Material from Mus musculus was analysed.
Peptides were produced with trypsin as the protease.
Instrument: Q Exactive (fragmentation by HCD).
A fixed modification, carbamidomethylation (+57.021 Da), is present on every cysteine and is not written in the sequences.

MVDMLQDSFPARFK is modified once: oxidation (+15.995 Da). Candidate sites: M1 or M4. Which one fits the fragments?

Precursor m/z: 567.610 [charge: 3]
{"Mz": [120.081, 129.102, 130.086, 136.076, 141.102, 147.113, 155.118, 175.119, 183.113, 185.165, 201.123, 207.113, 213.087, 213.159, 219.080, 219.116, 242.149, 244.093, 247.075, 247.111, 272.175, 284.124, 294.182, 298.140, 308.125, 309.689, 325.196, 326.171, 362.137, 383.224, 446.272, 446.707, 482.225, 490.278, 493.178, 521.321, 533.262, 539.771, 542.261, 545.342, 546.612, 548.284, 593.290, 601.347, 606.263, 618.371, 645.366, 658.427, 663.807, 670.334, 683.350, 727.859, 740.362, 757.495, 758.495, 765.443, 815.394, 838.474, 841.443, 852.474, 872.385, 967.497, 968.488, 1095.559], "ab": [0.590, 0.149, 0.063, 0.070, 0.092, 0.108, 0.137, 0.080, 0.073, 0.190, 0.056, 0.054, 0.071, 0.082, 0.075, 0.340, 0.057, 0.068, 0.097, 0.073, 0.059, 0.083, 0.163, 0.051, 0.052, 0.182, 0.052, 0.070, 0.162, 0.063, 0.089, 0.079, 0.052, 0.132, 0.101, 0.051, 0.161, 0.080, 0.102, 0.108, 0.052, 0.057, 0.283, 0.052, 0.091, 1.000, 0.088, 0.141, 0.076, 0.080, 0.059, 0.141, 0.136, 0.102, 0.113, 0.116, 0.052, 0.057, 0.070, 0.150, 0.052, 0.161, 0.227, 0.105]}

M[Oxidation]VDMLQDSFPARFK, with M1 as the site. b_2 at 247.111, b_3 at 362.137 and y_12++ at 727.859 can be matched with the modification on M1, but not with it on M4.

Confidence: 99%
What each peak is:
147.11 y_1
294.18 y_2
521.32 y_4
618.37 y_5
309.69 y_5++
765.44 y_6
383.22 y_6++
852.47 y_7
967.50 y_8
1095.56 y_9
548.28 y_9++
727.86 y_12++
247.11 b_2
362.14 b_3
493.18 b_4
606.26 b_5
129.10 y_1-H2O
130.09 y_1-NH3
601.35 y_5-NH3
539.77 y_9-NH3++
183.11 b_2-CH4SO
298.14 b_3-CH4SO
542.26 b_5-CH4SO
872.39 b_8-CH4SO
219.12 a_2
219.08 internal DM-CO
242.15 internal LQ
244.09 internal QD
247.08 internal DM
325.20 internal PAR
120.08 F immonium